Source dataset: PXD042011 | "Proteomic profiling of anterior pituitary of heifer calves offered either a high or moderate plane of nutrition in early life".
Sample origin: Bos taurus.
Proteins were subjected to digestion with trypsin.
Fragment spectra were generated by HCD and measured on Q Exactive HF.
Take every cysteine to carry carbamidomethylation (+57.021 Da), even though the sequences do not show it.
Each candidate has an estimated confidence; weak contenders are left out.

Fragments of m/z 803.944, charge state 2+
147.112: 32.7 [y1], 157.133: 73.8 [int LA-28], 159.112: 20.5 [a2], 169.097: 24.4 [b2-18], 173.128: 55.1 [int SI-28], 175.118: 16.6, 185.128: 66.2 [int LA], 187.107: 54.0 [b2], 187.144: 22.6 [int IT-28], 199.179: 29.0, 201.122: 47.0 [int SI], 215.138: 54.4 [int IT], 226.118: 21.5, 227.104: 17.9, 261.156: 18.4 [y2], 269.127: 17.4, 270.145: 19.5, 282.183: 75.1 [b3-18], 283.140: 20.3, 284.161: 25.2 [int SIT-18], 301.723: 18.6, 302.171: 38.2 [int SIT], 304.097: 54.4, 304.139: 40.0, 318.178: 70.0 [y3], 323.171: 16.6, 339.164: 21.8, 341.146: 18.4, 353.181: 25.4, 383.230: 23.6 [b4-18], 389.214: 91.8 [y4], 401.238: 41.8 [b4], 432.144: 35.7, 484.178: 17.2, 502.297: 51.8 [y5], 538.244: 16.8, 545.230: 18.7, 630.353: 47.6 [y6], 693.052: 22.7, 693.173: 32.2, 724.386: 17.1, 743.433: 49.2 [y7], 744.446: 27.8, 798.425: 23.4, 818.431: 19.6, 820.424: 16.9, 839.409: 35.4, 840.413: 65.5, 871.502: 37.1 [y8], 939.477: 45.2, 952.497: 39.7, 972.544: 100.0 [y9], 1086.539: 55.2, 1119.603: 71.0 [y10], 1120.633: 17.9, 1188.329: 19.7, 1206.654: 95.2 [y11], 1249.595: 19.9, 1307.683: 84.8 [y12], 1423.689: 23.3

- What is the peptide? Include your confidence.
  VSITSFTQLQLAGNK
P(correct): 0.99

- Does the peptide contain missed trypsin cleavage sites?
  No, none.

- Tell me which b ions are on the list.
  b2 and b4.

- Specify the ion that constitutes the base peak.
  Ion: y9. m/z: 972.544. Corresponds to the last 9 residues (TQLQLAGNK), charge 1+.